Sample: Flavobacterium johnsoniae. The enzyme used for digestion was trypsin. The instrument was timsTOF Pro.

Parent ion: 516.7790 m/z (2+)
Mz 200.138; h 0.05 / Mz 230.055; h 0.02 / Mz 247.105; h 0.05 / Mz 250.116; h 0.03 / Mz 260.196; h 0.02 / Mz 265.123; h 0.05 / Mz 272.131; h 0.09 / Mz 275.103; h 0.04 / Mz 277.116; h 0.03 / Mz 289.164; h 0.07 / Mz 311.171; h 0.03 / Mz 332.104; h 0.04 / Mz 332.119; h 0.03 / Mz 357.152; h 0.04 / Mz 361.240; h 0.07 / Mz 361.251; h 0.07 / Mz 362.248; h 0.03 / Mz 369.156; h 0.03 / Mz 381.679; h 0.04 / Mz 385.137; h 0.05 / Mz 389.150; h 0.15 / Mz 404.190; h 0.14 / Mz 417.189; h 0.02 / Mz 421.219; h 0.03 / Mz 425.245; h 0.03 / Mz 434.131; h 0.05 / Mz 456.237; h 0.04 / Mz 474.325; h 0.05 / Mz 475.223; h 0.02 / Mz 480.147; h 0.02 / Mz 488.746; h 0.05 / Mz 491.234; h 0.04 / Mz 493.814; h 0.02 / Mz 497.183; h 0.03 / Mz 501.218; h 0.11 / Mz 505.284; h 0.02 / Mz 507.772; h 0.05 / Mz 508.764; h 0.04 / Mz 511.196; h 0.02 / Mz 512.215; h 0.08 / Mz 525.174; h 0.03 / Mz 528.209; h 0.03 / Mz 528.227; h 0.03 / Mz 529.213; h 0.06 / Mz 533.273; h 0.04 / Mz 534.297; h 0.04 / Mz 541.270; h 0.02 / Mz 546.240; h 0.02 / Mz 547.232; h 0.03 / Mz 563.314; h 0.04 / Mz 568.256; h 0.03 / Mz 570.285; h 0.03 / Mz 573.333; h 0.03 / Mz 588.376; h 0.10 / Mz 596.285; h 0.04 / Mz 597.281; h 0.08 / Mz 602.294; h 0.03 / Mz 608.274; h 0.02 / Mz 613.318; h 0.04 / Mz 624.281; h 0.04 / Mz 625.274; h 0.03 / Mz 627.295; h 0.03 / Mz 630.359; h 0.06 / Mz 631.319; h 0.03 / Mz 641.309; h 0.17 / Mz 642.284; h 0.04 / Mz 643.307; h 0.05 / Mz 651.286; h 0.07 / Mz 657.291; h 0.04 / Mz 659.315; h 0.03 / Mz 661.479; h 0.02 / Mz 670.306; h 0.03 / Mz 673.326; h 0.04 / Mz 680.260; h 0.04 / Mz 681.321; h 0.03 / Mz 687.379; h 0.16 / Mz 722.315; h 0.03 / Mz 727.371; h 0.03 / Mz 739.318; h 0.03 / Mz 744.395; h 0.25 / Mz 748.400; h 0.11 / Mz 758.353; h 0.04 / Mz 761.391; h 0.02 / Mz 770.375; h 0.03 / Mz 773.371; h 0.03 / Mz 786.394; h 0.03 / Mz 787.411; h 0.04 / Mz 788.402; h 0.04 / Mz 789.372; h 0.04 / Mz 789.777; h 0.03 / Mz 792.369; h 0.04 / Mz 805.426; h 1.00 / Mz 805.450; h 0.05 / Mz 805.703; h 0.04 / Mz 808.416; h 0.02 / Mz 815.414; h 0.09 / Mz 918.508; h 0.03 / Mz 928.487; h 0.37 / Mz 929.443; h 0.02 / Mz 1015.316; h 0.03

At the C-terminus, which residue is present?
K, that is, lysine.

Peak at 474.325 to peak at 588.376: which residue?
That is a gap of 114.051, so it matches asparagine (N) (residue mass 114.043).

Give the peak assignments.
260.196 y_2 +IK, 361.240 y_3 +T, 474.325 y_4 +L, 588.376 y_5 +N, 748.400 y_6 +C(+57.02), 805.426 y_7 +G, 918.508 y_8 +I, 773.371 b_7, 787.411 y_7-H2O, 788.402 y_7-NH3, 200.138 a_2, 507.772 precursor-H2O(2+), 332.104 internal GC(+57.02)N

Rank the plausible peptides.
NIGC(+57.02)NLTIK
Estimated confidence: very strong, 99%

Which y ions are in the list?
y2, y3, y4, y5, y6, y7 and y8.

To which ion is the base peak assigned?
The ion y_7 gives the peak at m/z 805.426; it corresponds to the last 7 residues (GCNLTIK), charge 1+.

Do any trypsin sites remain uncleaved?
It has none.